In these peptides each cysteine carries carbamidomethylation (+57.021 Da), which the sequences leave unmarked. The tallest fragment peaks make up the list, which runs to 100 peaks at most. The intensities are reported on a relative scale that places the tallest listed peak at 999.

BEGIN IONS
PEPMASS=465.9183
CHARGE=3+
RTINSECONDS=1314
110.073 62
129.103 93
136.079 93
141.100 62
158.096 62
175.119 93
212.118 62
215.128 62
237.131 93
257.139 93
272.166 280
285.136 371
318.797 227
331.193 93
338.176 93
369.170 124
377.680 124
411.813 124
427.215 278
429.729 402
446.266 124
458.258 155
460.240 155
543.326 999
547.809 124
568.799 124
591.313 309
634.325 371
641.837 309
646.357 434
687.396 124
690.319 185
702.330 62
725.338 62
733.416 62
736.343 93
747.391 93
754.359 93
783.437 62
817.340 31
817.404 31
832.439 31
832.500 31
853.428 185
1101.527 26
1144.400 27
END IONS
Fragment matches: imm H (110.073), y1 (175.119), y4-NH3++ (215.128), y5++ (272.166), b6-NH3++ (369.170), b6++ (377.680), b7++ (427.215), y4 (446.266), parent-NH3+++ (460.240), y5 (543.326), y10++ (568.799), y11++ (634.325), b6-H2O (736.343), b6 (754.359), b7 (853.428)
Proposed peptide: KMELHDVPAVTR
Confidence: 99%
Elemental formula: C60H102N18O18S | Error: -0.7 ppm | Share of listed intensity explained: 44% | Backbone bonds with an ion: 6 of 11 | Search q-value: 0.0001 | Taxon: Actinidia chinensis | Residues whose order the peaks leave open: E3-D6, A9-T11

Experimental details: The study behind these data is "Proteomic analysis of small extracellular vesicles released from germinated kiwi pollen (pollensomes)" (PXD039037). Organism(s): Actinidia chinensis. Sample conditions: material: extracellular vesicles from pollen; treatment: germinated pollen; medium: germination medium (10% sucrose, boric acid, calcium nitrate). The peptides come from proteins digested with trypsin. Run on TripleTOF 6600.